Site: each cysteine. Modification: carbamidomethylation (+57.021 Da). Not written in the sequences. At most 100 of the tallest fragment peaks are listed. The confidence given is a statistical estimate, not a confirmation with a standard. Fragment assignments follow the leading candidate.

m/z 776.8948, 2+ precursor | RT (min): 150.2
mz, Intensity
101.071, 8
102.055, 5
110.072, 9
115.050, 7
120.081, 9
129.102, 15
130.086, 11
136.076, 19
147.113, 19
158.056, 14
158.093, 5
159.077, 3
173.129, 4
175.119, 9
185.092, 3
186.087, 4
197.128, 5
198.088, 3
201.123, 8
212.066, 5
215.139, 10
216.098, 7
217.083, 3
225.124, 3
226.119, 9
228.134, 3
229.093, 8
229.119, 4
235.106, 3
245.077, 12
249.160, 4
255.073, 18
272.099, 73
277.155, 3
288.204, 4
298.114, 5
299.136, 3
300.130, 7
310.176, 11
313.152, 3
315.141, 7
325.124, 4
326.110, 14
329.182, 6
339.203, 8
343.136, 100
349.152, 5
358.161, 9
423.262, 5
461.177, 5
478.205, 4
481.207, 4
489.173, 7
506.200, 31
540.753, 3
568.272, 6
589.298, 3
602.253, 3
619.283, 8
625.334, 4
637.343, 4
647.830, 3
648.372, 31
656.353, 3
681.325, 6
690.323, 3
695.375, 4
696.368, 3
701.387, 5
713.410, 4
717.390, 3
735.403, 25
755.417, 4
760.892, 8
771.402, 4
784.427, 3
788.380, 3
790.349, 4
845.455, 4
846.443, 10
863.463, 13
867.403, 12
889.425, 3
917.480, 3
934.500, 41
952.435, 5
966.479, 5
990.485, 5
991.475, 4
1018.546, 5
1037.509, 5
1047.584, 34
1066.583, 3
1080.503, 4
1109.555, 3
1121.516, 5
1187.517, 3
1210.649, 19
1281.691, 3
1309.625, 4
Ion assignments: 147.11 = y1, 310.18 = y2, 423.26 = y3, 648.37 = y5, 735.40 = y6, 863.46 = y7, 934.50 = y8, 1047.58 = y9, 1210.65 = y10, 1281.69 = y11, 158.06 = b1, 272.10 = b2, 343.14 = b3, 506.20 = b4, 619.28 = b5, 690.32 = b6, 129.10 = y1-H2O, 130.09 = y1-NH3, 717.39 = y6-H2O, 845.46 = y7-H2O, 846.44 = y7-NH3, 917.48 = y8-NH3, 255.07 = b2-NH3, 325.12 = b3-H2O, 326.11 = b3-NH3, 489.17 = b4-NH3, 602.25 = b5-NH3, 315.14 = a3, 478.21 = a4, 158.09 = internal NA-CO, 185.09 = internal SP, 186.09 = internal NA, 198.09 = internal QS-H2O, 216.10 = internal QS, 226.12 = internal PQ, 235.11 = internal AY, 249.16 = internal YL-CO, 277.16 = internal YL, 313.15 = internal QSP, 339.20 = internal PQL, 349.15 = internal NAY, 101.07 = imm(Q), 136.08 = imm(Y)
Candidate sequences:
  [Carbamyl]-NNAYLAQSPQLYK (confidence 99%)
Formula: C69H105N19O22; Calculated mass: 1551.7682 Da; Mass error: +4.4 ppm; Explained intensity: 68%; Backbone bonds with an ion: 11 of 12; Source protein: Aspartate--tRNA ligase, cytoplasmic (DARS1, P14868); Location: 242-254; Species: Homo sapiens; Neutral mass: 1551.775 Da

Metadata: In terms of species, the sample is from Homo sapiens. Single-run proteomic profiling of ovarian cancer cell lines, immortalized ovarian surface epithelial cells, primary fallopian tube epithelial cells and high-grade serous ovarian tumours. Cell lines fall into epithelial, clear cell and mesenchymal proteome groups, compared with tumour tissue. The sample: material: cell line; strain: KURAMOCHI. The sample was digested using trypsin. Acquired with HCD fragmentation.